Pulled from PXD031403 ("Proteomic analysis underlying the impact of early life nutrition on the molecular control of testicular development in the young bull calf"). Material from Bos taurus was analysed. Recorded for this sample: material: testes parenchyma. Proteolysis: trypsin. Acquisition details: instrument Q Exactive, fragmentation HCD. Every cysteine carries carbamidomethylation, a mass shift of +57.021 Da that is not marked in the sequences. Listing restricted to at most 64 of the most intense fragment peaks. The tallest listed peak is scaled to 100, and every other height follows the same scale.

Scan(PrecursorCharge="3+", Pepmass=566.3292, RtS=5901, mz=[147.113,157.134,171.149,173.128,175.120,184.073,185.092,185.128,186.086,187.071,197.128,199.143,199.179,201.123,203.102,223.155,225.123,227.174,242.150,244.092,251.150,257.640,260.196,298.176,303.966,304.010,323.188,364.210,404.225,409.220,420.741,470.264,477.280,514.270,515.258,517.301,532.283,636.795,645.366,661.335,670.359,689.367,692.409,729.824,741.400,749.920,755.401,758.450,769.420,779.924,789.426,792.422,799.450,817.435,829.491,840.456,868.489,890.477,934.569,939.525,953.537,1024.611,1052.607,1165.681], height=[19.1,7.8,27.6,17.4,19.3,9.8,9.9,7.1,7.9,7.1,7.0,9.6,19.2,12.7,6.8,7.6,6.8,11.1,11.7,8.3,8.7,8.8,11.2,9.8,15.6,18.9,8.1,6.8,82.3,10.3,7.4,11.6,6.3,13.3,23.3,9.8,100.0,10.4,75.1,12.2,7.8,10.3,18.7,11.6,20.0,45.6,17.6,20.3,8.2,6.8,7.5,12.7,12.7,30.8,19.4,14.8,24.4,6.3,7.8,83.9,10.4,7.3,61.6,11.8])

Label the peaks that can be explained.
{"y(1)+ +R": 175.120, "y(4)+ +GTA": 404.225, "y(5)+ +Q": 532.283, "y(6)+ +L": 645.366, "y(6)++": 323.188, "y(7)+ +L": 758.450, "y(8)+ +A": 829.491, "y(13)++": 692.409, "y(14)++ +D": 749.920, "y(15)++ +V": 799.450, "b(2)+ +VV": 199.143, "b(7)+": 755.401, "b(8)+ +L": 868.489, "b(9)+ +A": 939.525, "b(9)++": 470.264, "b(10)+ +L": 1052.607, "b(11)+ +L": 1165.681, "y(5)-H2O+": 514.270, "y(5)-NH3+": 515.258, "y(5)-H2O++": 257.640, "y(14)-NH3++": 741.400, "a(2)+": 171.149, "a(10)+": 1024.611, "LA-CO internal": 157.134, "LA internal": 185.128, "QG internal": 186.086, "LL-CO internal": 199.179, "LL internal": 227.174, "LQ internal": 242.150}

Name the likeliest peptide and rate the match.
VVDGRDLLALLQGTAR (confident, 99%)

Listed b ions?
b2, b7, b8, b9, b10 and b11.

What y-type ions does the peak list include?
y1, y4, y5, y6, y7, y8, y13, y14 and y15.

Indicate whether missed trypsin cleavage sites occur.
The count is 1, after R5.

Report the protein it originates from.
Arylsulfatase L (ARSL, A0AAA9SHX7), residues 428 to 443.